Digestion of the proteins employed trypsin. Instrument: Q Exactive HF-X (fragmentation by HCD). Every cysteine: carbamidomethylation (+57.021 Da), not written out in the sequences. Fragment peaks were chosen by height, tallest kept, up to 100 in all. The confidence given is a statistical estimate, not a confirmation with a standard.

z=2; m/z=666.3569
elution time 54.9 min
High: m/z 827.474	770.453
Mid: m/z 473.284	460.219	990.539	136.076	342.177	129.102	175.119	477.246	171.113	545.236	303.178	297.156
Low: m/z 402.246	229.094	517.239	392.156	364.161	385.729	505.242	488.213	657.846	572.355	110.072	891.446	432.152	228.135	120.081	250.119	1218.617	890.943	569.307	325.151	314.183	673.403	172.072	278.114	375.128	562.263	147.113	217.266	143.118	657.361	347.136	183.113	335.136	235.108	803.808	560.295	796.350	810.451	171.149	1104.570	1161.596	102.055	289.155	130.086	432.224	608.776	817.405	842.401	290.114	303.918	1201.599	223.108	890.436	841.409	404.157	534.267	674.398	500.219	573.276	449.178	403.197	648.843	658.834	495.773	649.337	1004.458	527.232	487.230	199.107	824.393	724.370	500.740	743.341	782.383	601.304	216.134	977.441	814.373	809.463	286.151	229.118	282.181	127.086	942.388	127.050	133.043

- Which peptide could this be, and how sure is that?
  LGGNYGPTVAVQR (confidence 0.99)

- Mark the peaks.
    136.076 Y immonium
  143.118 a2
  171.113 b2
  172.072 GN internal
  175.119 y1
  199.107 PT internal
  228.135 b3
  229.094 GGN internal
  250.119 NY-CO internal
  278.114 NY internal
  286.151 y2-NH3
  303.178 y2
  314.183 a4
  325.151 b4-NH3
  335.136 GNY internal
  342.177 b4
  385.729 y7^2
  392.156 GGNY internal
  402.246 y3
  473.284 y4
  477.246 a5
  487.230 b5-H2O
  488.213 b5-NH3
  495.773 y9^2
  505.242 b5
  534.267 a6
  545.236 b6-NH3
  562.263 b6
  572.355 y5
  601.304 y12-NH3^2
  657.846 prec-NH3^2
  673.403 y6
  743.341 b8-NH3
  770.453 y7
  809.463 y8-H2O
  810.451 y8-NH3
  827.474 y8
  842.401 b9-NH3
  990.539 y9
  1161.596 y11
  1201.599 y12-NH3
  1218.617 y12

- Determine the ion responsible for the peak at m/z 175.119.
  You are looking at y1 at m/z 175.119, which corresponds to the last residue (R), charge 1+.

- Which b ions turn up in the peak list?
  b2, b3, b4, b5 and b6.

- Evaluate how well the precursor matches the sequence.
  Calculated m/z 666.3570 implies an error of -0.1 ppm.